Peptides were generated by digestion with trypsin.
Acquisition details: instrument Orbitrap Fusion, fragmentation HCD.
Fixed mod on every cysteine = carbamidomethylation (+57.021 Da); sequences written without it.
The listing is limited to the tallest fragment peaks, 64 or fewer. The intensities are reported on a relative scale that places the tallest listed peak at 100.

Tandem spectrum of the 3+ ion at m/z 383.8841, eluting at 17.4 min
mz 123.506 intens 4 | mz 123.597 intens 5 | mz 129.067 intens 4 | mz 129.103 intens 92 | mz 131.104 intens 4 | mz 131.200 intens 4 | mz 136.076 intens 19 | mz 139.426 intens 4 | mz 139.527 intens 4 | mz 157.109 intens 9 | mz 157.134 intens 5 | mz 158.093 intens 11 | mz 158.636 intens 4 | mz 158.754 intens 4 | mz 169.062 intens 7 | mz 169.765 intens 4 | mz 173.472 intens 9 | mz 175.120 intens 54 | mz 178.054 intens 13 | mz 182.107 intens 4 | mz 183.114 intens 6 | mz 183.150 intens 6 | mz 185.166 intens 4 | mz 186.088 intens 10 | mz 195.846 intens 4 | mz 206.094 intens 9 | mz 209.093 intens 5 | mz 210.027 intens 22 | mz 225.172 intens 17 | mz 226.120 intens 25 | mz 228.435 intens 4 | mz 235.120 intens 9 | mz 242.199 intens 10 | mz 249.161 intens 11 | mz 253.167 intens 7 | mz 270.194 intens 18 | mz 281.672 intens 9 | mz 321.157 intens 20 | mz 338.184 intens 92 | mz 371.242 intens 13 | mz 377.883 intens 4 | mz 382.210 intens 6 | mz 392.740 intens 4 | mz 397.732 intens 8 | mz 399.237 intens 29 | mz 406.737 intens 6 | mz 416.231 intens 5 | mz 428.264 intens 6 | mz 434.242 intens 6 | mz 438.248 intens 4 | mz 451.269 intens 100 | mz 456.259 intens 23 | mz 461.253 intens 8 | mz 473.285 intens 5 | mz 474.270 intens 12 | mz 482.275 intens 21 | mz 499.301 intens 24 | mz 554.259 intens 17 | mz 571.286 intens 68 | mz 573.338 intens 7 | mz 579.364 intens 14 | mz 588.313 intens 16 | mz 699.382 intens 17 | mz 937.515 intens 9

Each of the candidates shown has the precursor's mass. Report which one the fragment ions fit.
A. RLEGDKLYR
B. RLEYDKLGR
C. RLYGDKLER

Candidate A. Ion types: b and y; matched: 10 for A, 3 for B and 2 for C.

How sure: high
Peak identities:
- Y immonium, 136.076
- y1-H2O, 157.109
- y1-NH3, 158.093
- y1, 175.120
- a2, 242.199
- b2-NH3, 253.167
- b2, 270.194
- y4-NH3++, 281.672
- y2-NH3, 321.157
- y2, 338.184
- a3, 371.242
- prec-H2O+++, 377.883
- b3-NH3, 382.210
- b7-H2O++, 397.732
- b3, 399.237
- b7++, 406.737
- a4, 428.264
- y3-NH3, 434.242
- b4-H2O, 438.248
- y3, 451.269
- b4, 456.259
- b5-NH3, 554.259
- b5, 571.286
- y4, 579.364
- b6, 699.382